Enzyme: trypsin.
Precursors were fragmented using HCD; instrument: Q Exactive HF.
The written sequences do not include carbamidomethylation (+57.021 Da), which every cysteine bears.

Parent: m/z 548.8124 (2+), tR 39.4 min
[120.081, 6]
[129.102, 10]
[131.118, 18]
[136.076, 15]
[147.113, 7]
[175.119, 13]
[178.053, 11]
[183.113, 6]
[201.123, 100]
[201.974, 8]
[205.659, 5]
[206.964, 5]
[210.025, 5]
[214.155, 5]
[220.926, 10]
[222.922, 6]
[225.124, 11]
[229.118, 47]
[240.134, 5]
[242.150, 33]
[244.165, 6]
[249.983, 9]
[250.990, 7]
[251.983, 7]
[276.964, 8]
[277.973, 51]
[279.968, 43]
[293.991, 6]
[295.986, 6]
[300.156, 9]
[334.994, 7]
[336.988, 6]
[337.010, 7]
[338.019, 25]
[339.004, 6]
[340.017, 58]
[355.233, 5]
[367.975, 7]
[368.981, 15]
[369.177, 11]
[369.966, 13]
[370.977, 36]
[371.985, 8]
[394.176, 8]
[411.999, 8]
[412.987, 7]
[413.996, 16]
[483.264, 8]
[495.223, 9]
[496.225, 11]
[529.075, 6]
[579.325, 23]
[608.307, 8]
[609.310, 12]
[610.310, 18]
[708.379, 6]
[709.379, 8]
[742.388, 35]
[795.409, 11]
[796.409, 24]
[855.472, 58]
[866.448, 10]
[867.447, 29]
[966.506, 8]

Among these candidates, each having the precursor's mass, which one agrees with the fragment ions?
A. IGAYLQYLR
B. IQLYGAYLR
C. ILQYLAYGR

IQLYGAYLR (B).

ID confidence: 98%
Peak identities:
immonium Y	136.08
y1	175.12
a2	214.16
b2-NH3	225.12
b2	242.15
b3	355.23
y5	579.33
y6	742.39
y7	855.47
y8-NH3	966.51
Probable co-eluting peptide: DLASVLTCSK/2 at m/z 547.28, with y1 147.11, b2 229.12, b3 300.16, y3 394.18, y4 495.22, y5 608.31